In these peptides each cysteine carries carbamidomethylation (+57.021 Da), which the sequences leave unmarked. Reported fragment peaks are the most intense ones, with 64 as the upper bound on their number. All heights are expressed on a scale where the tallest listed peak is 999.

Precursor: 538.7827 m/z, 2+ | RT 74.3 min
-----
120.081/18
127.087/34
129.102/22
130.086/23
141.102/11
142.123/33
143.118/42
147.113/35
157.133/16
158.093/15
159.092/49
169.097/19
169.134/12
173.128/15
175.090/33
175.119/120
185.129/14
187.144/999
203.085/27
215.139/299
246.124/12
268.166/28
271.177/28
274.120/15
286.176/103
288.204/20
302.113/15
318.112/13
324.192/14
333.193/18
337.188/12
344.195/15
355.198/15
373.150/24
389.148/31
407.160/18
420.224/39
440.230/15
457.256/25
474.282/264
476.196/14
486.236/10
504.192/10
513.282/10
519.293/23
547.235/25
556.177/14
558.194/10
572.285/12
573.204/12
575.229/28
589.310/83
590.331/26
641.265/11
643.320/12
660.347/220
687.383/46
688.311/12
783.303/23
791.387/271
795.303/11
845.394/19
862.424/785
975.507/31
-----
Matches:
  TLAMADWLR	99%
Precursor mass error: +2.2 ppm
Share of listed intensity explained: 84%
From protein: Synemin (SYNM, O15061)
Neutral mass: 1075.551 Da
Residues the ladder does not order: none
Identified fragments:
175.119: y1
288.204: y2
474.282: y3
589.310: y4
660.347: y5
791.387: y6
862.424: y7
975.507: y8
215.139: b2
286.176: b3
158.093: y1-NH3
271.177: y2-NH3
457.256: y3-NH3
572.285: y4-NH3
643.320: y5-NH3
845.394: y7-NH3
268.166: b3-H2O
187.144: a2
157.133: LA-CO internal
175.090: AM-CO internal
185.129: LA internal
203.085: AM internal
274.120: AMA internal
302.113: DW internal
318.112: MAD internal
373.150: ADW internal
389.148: AMAD internal
486.236: ADWL internal
504.192: MADW internal
159.092: imm W

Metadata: The origin of the sample is Homo sapiens. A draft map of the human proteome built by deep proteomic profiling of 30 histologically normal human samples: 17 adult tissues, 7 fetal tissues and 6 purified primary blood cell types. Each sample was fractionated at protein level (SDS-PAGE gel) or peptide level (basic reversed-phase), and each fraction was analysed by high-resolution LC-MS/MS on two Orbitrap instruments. Sample conditions: clinical group: histologically normal; time: adult; material: urinary bladder; extract: basic reversed-phase peptide fractionation; method: basic reversed-phase fractionation, LTQ Orbitrap Elite; fraction: 01. The peptide ions were fragmented by HCD.